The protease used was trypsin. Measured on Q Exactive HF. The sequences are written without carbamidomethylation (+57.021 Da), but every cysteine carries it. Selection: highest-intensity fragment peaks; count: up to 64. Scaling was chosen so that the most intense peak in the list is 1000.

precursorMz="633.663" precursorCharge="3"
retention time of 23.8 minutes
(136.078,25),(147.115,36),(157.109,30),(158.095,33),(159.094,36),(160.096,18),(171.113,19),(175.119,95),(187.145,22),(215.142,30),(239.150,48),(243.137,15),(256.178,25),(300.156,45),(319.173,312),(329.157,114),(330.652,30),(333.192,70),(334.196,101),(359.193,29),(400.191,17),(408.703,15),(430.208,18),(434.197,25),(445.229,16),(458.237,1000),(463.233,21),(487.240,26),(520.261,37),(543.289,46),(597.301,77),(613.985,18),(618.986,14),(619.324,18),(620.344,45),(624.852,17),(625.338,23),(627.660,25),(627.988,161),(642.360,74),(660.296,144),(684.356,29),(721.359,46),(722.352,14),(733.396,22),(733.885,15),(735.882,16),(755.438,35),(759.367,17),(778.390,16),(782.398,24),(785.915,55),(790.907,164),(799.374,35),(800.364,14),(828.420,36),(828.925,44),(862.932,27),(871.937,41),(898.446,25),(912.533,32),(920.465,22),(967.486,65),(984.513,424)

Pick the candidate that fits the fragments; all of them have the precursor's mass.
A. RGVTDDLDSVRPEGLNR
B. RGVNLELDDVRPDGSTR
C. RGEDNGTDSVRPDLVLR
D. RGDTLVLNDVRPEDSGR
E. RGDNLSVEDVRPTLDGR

Chosen: D (RGDTLVLNDVRPEDSGR).

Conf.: firm
Assigned peaks:
- y1-H2O, 157.109
- y1-NH3, 158.095
- y1, 175.119
- internal TL-CO, 187.145
- internal TL, 215.142
- internal VR, 256.178
- y3, 319.173
- b3, 329.157
- y6^2, 330.652
- y7-NH3^2, 400.191
- y7^2, 408.703
- b4, 430.208
- y4, 434.197
- y8^2, 458.237
- b5, 543.289
- b11^2, 620.344
- b6-NH3, 625.338
- prec-H2O^3, 627.660
- prec-NH3^3, 627.988
- b6, 642.360
- y6, 660.296
- b13^2, 733.396
- b7, 755.438
- b14-NH3^2, 782.398
- y14^2, 785.915
- b14^2, 790.907
- y7-NH3, 799.374
- b16^2, 862.932
- y16^2, 871.937
- y8-NH3, 898.446
- b9-NH3, 967.486
- b9, 984.513